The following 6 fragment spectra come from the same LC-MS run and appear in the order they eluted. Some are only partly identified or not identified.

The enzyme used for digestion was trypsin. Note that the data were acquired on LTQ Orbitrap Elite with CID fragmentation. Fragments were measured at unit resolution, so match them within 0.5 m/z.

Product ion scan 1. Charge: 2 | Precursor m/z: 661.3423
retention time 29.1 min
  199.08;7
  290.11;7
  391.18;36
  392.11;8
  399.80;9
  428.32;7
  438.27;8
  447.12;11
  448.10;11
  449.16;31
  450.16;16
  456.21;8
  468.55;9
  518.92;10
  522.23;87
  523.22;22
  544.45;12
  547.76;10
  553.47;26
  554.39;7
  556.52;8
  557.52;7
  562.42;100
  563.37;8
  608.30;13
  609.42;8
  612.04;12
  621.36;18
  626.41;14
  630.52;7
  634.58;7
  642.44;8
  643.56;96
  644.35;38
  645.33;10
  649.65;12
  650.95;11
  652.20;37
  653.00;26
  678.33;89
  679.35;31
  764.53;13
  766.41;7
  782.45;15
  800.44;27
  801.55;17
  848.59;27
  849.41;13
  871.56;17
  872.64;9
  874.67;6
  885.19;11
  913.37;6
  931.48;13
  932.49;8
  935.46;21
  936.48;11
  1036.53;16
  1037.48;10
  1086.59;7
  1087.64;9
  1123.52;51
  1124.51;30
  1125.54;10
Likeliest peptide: VVSTSK[+42.0106]GVMTDR
Chance of being right: 99%
Alternatives: nothing close
Mods: acetylation on K6
Share of listed intensity explained: 57%
Backbone bonds with an ion: 9 of 11
Matched peaks:
  199.08;7 (b2)
  290.11;7 (y2)
  391.18;36 (y3)
  392.11;8 (y3 13C)
  399.80;9 (unknown)
  428.32;7 (unknown)
  438.27;8 (unknown)
  447.12;11 (unknown)
  448.10;11 (unknown)
  449.16;31 (unknown)
  450.16;16 (unknown)
  456.21;8 (b5-H2O)
  468.55;9 (unknown)
  518.92;10 (y9^2)
  522.23;87 (y4)
  523.22;22 (y4 13C)
  544.45;12 (unknown)
  547.76;10 (unknown)
  553.47;26 (unknown)
  554.39;7 (unknown)
  556.52;8 (unknown)
  557.52;7 (unknown)
  562.42;100 (y10^2)
  563.37;8 (unknown)
  608.30;13 (unknown)
  609.42;8 (unknown)
  612.04;12 (y11^2)
  621.36;18 (y5)
  626.41;14 (b6-H2O)
  630.52;7 (unknown)
  634.58;7 (unknown)
  642.44;8 (unknown)
  643.56;96 (unknown)
  644.35;38 (unknown)
  645.33;10 (unknown)
  649.65;12 (unknown)
  650.95;11 (unknown)
  652.20;37 (precursor-H2O^2)
  653.00;26 (unknown)
  678.33;89 (y6)
  679.35;31 (y6 13C)
  764.53;13 (unknown)
  766.41;7 (unknown)
  782.45;15 (b8-H2O)
  800.44;27 (b8)
  801.55;17 (b8 13C)
  848.59;27 (unknown)
  849.41;13 (unknown)
  871.56;17 (unknown)
  872.64;9 (unknown)
  874.67;6 (unknown)
  885.19;11 (unknown)
  913.37;6 (b9-H2O)
  931.48;13 (b9)
  932.49;8 (b9 13C)
  935.46;21 (y8)
  936.48;11 (y8 13C)
  1036.53;16 (y9)
  1037.48;10 (y9 13C)
  1086.59;7 (unknown)
  1087.64;9 (unknown)
  1123.52;51 (y10)
  1124.51;30 (y10 13C)
  1125.54;10 (unknown)

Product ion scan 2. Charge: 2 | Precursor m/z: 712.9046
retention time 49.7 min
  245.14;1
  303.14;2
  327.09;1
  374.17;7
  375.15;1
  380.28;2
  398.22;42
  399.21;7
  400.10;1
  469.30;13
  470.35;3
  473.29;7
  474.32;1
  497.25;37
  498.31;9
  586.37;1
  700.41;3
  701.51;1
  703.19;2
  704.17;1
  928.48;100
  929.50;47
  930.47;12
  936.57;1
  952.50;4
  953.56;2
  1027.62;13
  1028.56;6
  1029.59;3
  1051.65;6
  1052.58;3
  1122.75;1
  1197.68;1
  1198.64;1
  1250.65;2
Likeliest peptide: K[+42.0106]GK[+42.0106]VPMNIVAQR
Chance of being right: 90%
Alternatives: nothing close
Mods: acetylation on K1 and acetylation on K3
Share of listed intensity explained: 91%
Backbone bonds with an ion: 8 of 11
Matched peaks:
  245.14;1 (unknown)
  303.14;2 (y2)
  327.09;1 (unknown)
  374.17;7 (y3)
  375.15;1 (y3 13C)
  380.28;2 (unknown)
  398.22;42 (b3)
  399.21;7 (b3 13C)
  400.10;1 (unknown)
  469.30;13 (a4)
  470.35;3 (unknown)
  473.29;7 (y4)
  474.32;1 (y4 13C)
  497.25;37 (b4)
  498.31;9 (b4 13C)
  586.37;1 (y5)
  700.41;3 (y6)
  701.51;1 (y6 13C)
  703.19;2 (unknown)
  704.17;1 (unknown)
  928.48;100 (y8)
  929.50;47 (y8 13C)
  930.47;12 (unknown)
  936.57;1 (unknown)
  952.50;4 (b8)
  953.56;2 (b8 13C)
  1027.62;13 (y9)
  1028.56;6 (y9 13C)
  1029.59;3 (unknown)
  1051.65;6 (b9)
  1052.58;3 (b9 13C)
  1122.75;1 (unknown)
  1197.68;1 (unknown)
  1198.64;1 (unknown)
  1250.65;2 (b11)

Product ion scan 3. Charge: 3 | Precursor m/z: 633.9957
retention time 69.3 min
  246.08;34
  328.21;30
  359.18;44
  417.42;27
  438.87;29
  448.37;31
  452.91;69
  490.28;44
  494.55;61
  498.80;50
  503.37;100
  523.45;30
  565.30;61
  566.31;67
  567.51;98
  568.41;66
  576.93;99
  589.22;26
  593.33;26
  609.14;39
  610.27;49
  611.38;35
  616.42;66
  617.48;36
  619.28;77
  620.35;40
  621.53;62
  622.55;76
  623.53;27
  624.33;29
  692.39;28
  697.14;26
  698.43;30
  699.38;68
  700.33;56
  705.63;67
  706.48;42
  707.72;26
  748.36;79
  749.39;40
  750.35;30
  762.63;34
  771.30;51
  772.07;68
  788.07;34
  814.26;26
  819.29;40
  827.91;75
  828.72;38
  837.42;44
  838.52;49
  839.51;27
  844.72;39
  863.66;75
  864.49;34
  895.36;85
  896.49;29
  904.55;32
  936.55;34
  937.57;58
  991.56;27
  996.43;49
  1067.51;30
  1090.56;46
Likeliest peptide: GHIGGIK[+42.0106]QATFEEMIAR
Chance of being right: 99%
Alternatives: nothing close
Mods: acetylation on K7
Share of listed intensity explained: 39%
Backbone bonds with an ion: 9 of 16
Matched peaks:
  246.08;34 (y2)
  328.21;30 (unknown)
  359.18;44 (y3)
  417.42;27 (b8^2)
  438.87;29 (unknown)
  448.37;31 (unknown)
  452.91;69 (b9^2)
  490.28;44 (y4)
  494.55;61 (unknown)
  498.80;50 (y8^2)
  503.37;100 (b10^2)
  523.45;30 (unknown)
  565.30;61 (unknown)
  566.31;67 (unknown)
  567.51;98 (unknown)
  568.41;66 (unknown)
  576.93;99 (b11^2)
  589.22;26 (y10-H2O^2)
  593.33;26 (unknown)
  609.14;39 (unknown)
  610.27;49 (unknown)
  611.38;35 (unknown)
  616.42;66 (unknown)
  617.48;36 (unknown)
  619.28;77 (y5)
  620.35;40 (y5 13C)
  621.53;62 (unknown)
  622.55;76 (unknown)
  623.53;27 (unknown)
  624.33;29 (unknown)
  692.39;28 (unknown)
  697.14;26 (b13-H2O^2 or b13-NH3^2)
  698.43;30 (unknown)
  699.38;68 (unknown)
  700.33;56 (unknown)
  705.63;67 (unknown)
  706.48;42 (unknown)
  707.72;26 (unknown)
  748.36;79 (y6)
  749.39;40 (y6 13C)
  750.35;30 (unknown)
  762.63;34 (unknown)
  771.30;51 (b14^2)
  772.07;68 (unknown)
  788.07;34 (unknown)
  814.26;26 (unknown)
  819.29;40 (unknown)
  827.91;75 (b15^2)
  828.72;38 (unknown)
  837.42;44 (unknown)
  838.52;49 (unknown)
  839.51;27 (unknown)
  844.72;39 (unknown)
  863.66;75 (b16^2)
  864.49;34 (unknown)
  895.36;85 (y7)
  896.49;29 (y7 13C)
  904.55;32 (b9)
  936.55;34 (unknown)
  937.57;58 (unknown)
  991.56;27 (unknown)
  996.43;49 (y8)
  1067.51;30 (y9)
  1090.56;46 (unknown)

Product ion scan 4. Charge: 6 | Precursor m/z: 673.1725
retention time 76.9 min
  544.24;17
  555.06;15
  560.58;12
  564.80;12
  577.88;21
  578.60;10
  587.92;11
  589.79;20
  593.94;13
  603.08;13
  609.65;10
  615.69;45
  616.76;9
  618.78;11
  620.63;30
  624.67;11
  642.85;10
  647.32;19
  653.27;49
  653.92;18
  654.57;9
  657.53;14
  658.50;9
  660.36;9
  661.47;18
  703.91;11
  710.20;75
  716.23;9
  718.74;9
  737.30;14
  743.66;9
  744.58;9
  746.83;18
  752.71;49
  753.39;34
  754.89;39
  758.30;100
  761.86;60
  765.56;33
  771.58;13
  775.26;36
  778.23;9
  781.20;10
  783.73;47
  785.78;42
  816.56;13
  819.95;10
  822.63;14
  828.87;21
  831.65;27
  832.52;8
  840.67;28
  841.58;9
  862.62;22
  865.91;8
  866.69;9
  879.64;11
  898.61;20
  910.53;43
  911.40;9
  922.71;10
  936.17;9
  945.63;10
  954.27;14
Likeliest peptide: no reliable match

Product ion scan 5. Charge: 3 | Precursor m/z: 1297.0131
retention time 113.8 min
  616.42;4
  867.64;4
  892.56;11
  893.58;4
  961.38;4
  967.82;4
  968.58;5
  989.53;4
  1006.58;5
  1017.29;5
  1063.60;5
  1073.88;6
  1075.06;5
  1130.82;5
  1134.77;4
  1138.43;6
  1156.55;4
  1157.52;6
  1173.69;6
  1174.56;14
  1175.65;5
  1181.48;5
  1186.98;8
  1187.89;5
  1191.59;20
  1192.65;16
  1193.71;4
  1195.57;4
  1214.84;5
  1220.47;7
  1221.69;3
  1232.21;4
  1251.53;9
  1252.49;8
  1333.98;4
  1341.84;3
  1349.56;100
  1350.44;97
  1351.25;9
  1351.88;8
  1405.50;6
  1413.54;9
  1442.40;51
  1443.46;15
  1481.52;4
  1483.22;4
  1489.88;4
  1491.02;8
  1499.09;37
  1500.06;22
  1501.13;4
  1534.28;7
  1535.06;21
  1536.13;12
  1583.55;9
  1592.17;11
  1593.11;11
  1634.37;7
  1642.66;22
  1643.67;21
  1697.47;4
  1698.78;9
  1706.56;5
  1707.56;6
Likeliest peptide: LVTYQTDANGQPVNQ[+0.9840]ILVEAATDIAKELYLGAVVDR
Chance of being right: 30%
Alternatives: LVTYQTDANGQPVN[+0.9840]QILVEAATDIAKELYLGAVVDR (prob. 30%); LVTYQTDANGQ[+0.9840]PVNQILVEAATDIAKELYLGAVVDR (prob. 10%)
Matched peaks for the leading candidate:
  616.42;4 (y6)
  867.64;4 (y16^2)
  892.56;11 (y8 or b8)
  893.58;4 (unknown)
  961.38;4 (unknown)
  967.82;4 (y18^2)
  968.58;5 (unknown)
  989.53;4 (b9-NH3)
  1006.58;5 (b9)
  1017.29;5 (y19^2)
  1063.60;5 (b10)
  1073.88;6 (y20^2)
  1075.06;5 (unknown)
  1130.82;5 (unknown)
  1134.77;4 (y10)
  1138.43;6 (unknown)
  1156.55;4 (unknown)
  1157.52;6 (unknown)
  1173.69;6 (b11-H2O)
  1174.56;14 (b11-NH3)
  1175.65;5 (b11-NH3 13C)
  1181.48;5 (unknown)
  1186.98;8 (unknown)
  1187.89;5 (unknown)
  1191.59;20 (b11)
  1192.65;16 (b11 13C)
  1193.71;4 (unknown)
  1195.57;4 (unknown)
  1214.84;5 (unknown)
  1220.47;7 (unknown)
  1221.69;3 (unknown)
  1232.21;4 (unknown)
  1251.53;9 (y23^2)
  1252.49;8 (unknown)
  1333.98;4 (y12)
  1341.84;3 (unknown)
  1349.56;100 (y25^2)
  1350.44;97 (unknown)
  1351.25;9 (unknown)
  1351.88;8 (unknown)
  1405.50;6 (unknown)
  1413.54;9 (unknown)
  1442.40;51 (y27^2)
  1443.46;15 (unknown)
  1481.52;4 (unknown)
  1483.22;4 (unknown)
  1489.88;4 (unknown)
  1491.02;8 (unknown)
  1499.09;37 (b28^2 or y28^2)
  1500.06;22 (unknown)
  1501.13;4 (unknown)
  1534.28;7 (unknown)
  1535.06;21 (y29^2)
  1536.13;12 (unknown)
  1583.55;9 (y30-H2O^2)
  1592.17;11 (y30^2)
  1593.11;11 (unknown)
  1634.37;7 (unknown)
  1642.66;22 (y31^2)
  1643.67;21 (unknown)
  1697.47;4 (unknown)
  1698.78;9 (unknown)
  1706.56;5 (unknown)
  1707.56;6 (unknown)

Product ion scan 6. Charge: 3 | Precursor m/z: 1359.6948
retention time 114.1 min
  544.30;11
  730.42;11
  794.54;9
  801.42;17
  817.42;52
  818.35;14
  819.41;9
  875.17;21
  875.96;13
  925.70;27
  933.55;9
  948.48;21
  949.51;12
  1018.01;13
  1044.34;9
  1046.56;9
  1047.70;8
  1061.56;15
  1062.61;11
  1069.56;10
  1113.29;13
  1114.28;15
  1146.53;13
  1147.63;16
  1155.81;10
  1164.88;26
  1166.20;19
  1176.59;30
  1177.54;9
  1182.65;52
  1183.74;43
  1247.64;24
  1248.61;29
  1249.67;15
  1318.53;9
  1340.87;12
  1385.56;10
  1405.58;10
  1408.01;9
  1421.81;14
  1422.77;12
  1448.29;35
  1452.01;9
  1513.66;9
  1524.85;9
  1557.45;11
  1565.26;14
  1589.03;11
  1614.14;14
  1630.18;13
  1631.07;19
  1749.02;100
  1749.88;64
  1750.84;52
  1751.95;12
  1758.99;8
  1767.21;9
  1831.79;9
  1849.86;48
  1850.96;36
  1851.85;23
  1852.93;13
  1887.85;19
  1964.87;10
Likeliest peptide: KLLLDINDSGLPAAGEFLDMITPQ[+0.9840]YLADLMSWGAIGAR
Chance of being right: 60%
Alternatives: nothing close
Matched peaks:
  544.30;11 (y6)
  730.42;11 (y7)
  794.54;9 (unknown)
  801.42;17 (unknown)
  817.42;52 (y8)
  818.35;14 (y8 13C)
  819.41;9 (unknown)
  875.17;21 (unknown)
  875.96;13 (unknown)
  925.70;27 (unknown)
  933.55;9 (unknown)
  948.48;21 (y9)
  949.51;12 (y9 13C)
  1018.01;13 (unknown)
  1044.34;9 (unknown)
  1046.56;9 (unknown)
  1047.70;8 (unknown)
  1061.56;15 (y10)
  1062.61;11 (y10 13C)
  1069.56;10 (b10)
  1113.29;13 (unknown)
  1114.28;15 (b21^2)
  1146.53;13 (unknown)
  1147.63;16 (unknown)
  1155.81;10 (b22-H2O^2)
  1164.88;26 (b22^2)
  1166.20;19 (unknown)
  1176.59;30 (y11)
  1177.54;9 (y11 13C)
  1182.65;52 (b11)
  1183.74;43 (b11 13C)
  1247.64;24 (y12)
  1248.61;29 (unknown)
  1249.67;15 (unknown)
  1318.53;9 (unknown)
  1340.87;12 (unknown)
  1385.56;10 (unknown)
  1405.58;10 (unknown)
  1408.01;9 (unknown)
  1421.81;14 (b14)
  1422.77;12 (b14 13C)
  1448.29;35 (y27^2)
  1452.01;9 (unknown)
  1513.66;9 (unknown)
  1524.85;9 (unknown)
  1557.45;11 (unknown)
  1565.26;14 (b29^2)
  1589.03;11 (unknown)
  1614.14;14 (unknown)
  1630.18;13 (unknown)
  1631.07;19 (b30^2)
  1749.02;100 (unknown)
  1749.88;64 (y16)
  1750.84;52 (y16 13C)
  1751.95;12 (unknown)
  1758.99;8 (unknown)
  1767.21;9 (unknown)
  1831.79;9 (b34^2)
  1849.86;48 (unknown)
  1850.96;36 (y17)
  1851.85;23 (y17 13C)
  1852.93;13 (unknown)
  1887.85;19 (b35^2)
  1964.87;10 (unknown)